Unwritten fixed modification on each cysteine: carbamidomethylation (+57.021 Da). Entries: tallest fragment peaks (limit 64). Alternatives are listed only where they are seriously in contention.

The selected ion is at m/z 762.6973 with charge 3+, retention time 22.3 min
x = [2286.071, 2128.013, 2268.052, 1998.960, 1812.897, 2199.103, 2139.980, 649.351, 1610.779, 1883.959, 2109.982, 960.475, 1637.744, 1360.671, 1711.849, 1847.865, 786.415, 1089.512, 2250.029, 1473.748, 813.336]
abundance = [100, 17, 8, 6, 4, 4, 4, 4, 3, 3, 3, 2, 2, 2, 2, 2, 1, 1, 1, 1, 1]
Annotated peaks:
649.351,y5
786.415,y6 +H
960.475,y8 +SS
1089.512,y9 +E
1360.671,y12 +TGL
1473.748,y13 +I
1711.849,y15 +TH
1812.897,y16 +T
1883.959,y17 +A
1998.960,y18 +D
2128.013,y19 +E
813.336,b8
1637.744,b16
1847.865,b18 +PL
2139.980,b20 +YE
2109.982,y19-H2O
2286.071,precursor
Best hit: SAEDATTHITGLESSHPLYEK - secure
Modifications: none; Monoisotopic mass: 2285.0812 Da; Precursor mass error: -4.9 ppm; Explained intensity: 90%; Cleavages seen: 13 of 20; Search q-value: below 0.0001; Precursor neutral mass: 2285.070 Da; Residues whose order the peaks leave open: S1-A2, T7-H8, T10-L12, P17-L18, Y19-E20

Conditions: The sample comes from Periconia digitata. Conditions of this sample: strain: Y3 (CNCM I-4278); material: mycelium. Proteolysis: trypsin. The instrument used was timsTOF Pro.